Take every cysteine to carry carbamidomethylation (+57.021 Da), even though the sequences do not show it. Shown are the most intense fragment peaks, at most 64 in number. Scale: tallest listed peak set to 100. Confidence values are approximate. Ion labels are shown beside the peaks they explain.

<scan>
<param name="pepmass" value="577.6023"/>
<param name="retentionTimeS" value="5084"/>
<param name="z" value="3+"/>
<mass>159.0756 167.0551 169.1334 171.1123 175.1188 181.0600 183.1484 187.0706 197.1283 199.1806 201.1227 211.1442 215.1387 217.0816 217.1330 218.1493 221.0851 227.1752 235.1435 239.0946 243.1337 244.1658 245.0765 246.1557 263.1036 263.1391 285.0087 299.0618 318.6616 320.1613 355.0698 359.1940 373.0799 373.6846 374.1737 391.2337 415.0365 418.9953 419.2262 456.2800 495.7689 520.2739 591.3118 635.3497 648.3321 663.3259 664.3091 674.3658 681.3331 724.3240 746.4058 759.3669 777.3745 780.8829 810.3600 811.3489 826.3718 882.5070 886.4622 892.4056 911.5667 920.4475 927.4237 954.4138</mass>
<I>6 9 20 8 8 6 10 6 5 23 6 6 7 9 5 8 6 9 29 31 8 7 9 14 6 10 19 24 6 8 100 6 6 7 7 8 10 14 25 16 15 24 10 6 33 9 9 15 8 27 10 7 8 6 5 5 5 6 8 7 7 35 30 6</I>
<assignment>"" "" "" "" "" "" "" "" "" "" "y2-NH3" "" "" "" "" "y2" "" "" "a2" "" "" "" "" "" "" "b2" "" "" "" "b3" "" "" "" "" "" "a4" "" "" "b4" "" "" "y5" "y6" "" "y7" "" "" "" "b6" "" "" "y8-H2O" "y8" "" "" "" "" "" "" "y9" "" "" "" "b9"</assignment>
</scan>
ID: YVGVFDASDEGATSNAK
Certainty: 99%
Competing matches: none
Mods: none | Precursor error: +3.2 ppm | Matched intensity: 24% | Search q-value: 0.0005 | Species: Aquifex aeolicus | Measured neutral mass: 1729.785 Da | Peptide ends: one end was not made by the enzyme | Stretches of unproven order: Y1-V2, F5-D6, A7-S8, T13-N15, A16-K17

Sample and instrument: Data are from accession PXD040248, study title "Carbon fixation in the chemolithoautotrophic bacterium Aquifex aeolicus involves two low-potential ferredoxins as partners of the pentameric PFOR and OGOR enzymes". Species sampled: Aquifex aeolicus. Recorded for this sample: strain: VF5; material: cells; medium: SME mineral medium with thiosulfate under H2/CO2; time: late exponential phase; extract: total protein extract (5% SDS), S-Trap digestion. Enzyme used for proteolysis: trypsin. Fragmentation: HCD; instrument: Q Exactive.